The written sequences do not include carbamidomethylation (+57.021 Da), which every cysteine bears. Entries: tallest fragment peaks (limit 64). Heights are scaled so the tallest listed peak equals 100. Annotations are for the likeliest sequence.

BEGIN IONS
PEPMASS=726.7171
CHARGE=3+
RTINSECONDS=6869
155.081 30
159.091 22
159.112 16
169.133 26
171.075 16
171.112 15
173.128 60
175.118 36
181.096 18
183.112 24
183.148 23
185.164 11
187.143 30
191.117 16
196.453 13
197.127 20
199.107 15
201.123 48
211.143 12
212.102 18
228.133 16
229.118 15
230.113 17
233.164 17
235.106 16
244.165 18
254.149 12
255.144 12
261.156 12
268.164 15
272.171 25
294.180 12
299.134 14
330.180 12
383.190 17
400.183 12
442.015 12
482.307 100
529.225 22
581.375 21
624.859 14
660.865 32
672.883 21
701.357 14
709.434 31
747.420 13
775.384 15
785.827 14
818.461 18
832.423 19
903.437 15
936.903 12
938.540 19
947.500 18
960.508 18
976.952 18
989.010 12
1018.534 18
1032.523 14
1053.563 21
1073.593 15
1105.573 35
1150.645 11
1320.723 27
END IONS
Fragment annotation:
175.118: y1 +R
272.171: y2 +P
482.307: y4 +PL
581.375: y5 +V
709.434: y6 +Q
938.540: y8 +TQ
1053.563: y9 +D
1320.723: y12 +PGL
660.865: y12 2+
255.144: y2-NH3
171.075: b2-H2O
299.134: b3-H2O
400.183: b4-H2O
529.225: b5-H2O
268.164: int. LPG
383.190: int. PGLD
Peptide: STQTEPTLPGLDTQQVPLPR (confidence 0.90)
Elemental formula: C94H156N26O33 | Matched intensity: 32% | Backbone bonds with an ion: 8 of 19 | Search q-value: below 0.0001 | Organism: Sparus aurata | Precursor neutral mass: 2177.129 Da | Residues the ladder does not order: S1-L8, P9-L11, T13-Q14, P17-L18

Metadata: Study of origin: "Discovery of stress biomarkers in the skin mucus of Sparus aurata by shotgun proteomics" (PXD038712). Organism(s): Sparus aurata. Cleaved with trypsin. Instrument of acquisition: Q Exactive.